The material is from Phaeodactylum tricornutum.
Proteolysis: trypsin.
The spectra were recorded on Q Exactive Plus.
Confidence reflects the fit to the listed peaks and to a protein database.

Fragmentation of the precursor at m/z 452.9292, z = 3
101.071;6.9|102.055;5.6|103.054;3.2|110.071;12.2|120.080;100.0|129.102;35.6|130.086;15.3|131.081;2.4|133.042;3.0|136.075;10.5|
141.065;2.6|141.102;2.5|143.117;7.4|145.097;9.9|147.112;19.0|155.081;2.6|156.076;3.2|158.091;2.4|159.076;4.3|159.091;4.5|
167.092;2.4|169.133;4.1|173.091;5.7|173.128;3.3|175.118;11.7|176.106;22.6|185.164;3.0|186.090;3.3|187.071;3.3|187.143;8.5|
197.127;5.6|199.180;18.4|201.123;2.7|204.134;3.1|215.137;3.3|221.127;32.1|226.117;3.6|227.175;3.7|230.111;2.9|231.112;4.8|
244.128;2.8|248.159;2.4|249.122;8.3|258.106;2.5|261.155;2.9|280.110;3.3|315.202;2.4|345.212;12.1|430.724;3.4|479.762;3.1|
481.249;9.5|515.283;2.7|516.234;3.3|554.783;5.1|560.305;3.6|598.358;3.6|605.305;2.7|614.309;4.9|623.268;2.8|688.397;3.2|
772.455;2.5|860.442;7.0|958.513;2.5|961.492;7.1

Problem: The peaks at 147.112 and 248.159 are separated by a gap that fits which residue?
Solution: The peaks are 101.047 apart, matching threonine (T) with residue mass 101.048.

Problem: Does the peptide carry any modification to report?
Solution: No, nothing to report.

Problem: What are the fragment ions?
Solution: 147.112 is y(1), 248.159 is y(2), 345.212 is y(3), 772.455 is y(7), 958.513 is y(9), 479.762 is y(9)^2, 515.283 is y(10)^2, 227.175 is b(2), 129.102 is y(1)-H2O, 130.086 is y(1)-NH3, 199.180 is a(2), 102.055 is E immonium

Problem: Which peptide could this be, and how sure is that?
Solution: LLTAGEADKIPTK
Match confidence: 99%